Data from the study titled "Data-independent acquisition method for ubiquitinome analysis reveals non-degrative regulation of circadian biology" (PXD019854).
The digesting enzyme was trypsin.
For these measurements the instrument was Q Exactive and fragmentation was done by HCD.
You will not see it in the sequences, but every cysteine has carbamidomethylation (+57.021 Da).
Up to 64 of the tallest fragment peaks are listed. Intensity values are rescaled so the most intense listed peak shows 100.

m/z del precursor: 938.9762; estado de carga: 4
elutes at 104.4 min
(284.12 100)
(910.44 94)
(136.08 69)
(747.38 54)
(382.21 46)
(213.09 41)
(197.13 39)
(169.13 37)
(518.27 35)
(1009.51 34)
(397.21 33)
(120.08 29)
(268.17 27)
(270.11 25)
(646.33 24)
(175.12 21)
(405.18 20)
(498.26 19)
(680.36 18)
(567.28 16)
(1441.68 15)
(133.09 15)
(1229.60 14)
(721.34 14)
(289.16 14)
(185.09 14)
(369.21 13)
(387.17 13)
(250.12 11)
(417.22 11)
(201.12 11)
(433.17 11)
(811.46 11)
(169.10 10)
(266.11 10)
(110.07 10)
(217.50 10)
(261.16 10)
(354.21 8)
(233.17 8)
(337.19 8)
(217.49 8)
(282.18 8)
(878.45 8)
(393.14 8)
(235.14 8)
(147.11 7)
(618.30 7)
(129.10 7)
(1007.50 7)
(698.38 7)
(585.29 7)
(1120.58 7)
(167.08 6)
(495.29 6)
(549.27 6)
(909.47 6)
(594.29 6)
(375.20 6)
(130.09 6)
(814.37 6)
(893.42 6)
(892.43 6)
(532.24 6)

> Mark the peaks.
y1 +R at 175.12; y2 +N at 289.16; y3 +Q at 417.22; y4 +T at 518.27; y5 +Q at 646.33; y6 +T at 747.38; y7 +Y at 910.44; y8 +V at 1009.51; y10 +GY at 1229.60; y12 +PD at 1441.68; y12 2+ at 721.34; b2 +DP at 213.09; b3 +A at 284.12; b4 +I at 397.21; b5 +T at 498.26; b6 +S at 585.29; b7 +I at 698.38; b8 +L at 811.46; b15 2+ at 909.47; y7-H2O at 892.43; y7-NH3 at 893.42; b3-H2O at 266.11; b6-H2O at 567.28; b7-H2O at 680.36; a2 at 185.09; a4 at 369.21; internal PA at 169.10; internal PV-CO at 169.13; internal PV at 197.13; internal SI at 201.12; internal IF-CO at 233.17; internal IF at 261.16; internal PVA at 268.17; internal PDG at 270.11; internal PAI at 282.18; internal PVAN at 382.21; internal PDGY at 433.17; internal PDGYV at 532.24; internal PVANPD at 594.29; internal K[GG]M[Oxidation]DI at 618.30; immonium F at 120.08; immonium Y at 136.08

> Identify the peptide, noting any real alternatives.
DPAITSILEK[GG]M[Oxidation]DIFLLPVANPDGYVYTQTQNR [99%]

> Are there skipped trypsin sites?
Zero missed sites.

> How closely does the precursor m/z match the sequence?
Error -0.3 ppm vs. calculated m/z 938.9765.

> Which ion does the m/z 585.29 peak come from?
The annotation at m/z 585.29 is b6, which stands for the first 6 residues (DPAITS), charge 1+.

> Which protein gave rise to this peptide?
Carboxypeptidase A4 (CPA4, Q9UI42), residues 205 to 236.